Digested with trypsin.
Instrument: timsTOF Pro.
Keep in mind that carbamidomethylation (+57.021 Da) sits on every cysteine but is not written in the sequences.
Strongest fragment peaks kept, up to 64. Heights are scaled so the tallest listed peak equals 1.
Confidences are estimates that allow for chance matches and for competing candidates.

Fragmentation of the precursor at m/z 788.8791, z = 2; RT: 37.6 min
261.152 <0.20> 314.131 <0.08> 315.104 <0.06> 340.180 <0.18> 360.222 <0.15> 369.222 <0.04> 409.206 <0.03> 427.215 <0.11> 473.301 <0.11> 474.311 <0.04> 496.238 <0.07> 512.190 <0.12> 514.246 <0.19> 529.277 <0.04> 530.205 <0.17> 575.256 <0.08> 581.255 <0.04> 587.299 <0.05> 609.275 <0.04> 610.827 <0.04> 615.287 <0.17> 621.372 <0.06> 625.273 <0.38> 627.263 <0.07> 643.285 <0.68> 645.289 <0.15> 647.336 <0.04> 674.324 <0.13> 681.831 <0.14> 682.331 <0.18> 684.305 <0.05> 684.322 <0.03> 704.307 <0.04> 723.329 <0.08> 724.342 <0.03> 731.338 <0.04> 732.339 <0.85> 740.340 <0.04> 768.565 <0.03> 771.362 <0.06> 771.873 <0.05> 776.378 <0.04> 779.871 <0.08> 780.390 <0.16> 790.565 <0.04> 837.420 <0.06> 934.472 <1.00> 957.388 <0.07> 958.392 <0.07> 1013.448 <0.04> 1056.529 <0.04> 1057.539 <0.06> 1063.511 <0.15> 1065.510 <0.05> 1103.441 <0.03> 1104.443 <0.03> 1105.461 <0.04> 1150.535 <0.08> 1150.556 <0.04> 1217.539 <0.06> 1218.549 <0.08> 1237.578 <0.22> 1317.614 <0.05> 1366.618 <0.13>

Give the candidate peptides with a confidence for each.
#1 LPESSEPGCFLVGGK	confident, 99%

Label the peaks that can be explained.
934.472 -> y9 | 732.339 -> y14^2 | 643.285 -> b6 | 625.273 -> b6-H2O | 1237.578 -> y12 | 261.152 -> y3 | 514.246 -> b5 | 340.180 -> b3 | 530.205 -> internal-PESSE | 1063.511 -> y10 | 360.222 -> y4 | 1366.618 -> y13 | 674.324 -> internal-PGCFLV | 427.215 -> b4 | 473.301 -> y5 | 1218.549 -> b11 M+1 | 723.329 -> y14-H2O^2 | 575.256 -> internal-PGCFL | 779.871 -> precursor-H2O^2 | 314.131 -> internal-PES | 958.392 -> b9 M+1 | 957.388 -> b9 | 496.238 -> b5-H2O | 1217.539 -> b11 | 837.420 -> y8 | 1150.556 -> y11 | 740.340 -> b7 | 409.206 -> b4-H2O

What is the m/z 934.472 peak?
Peak m/z 934.472 -> y9: the last 9 residues (PGCFLVGGK), charge 1+.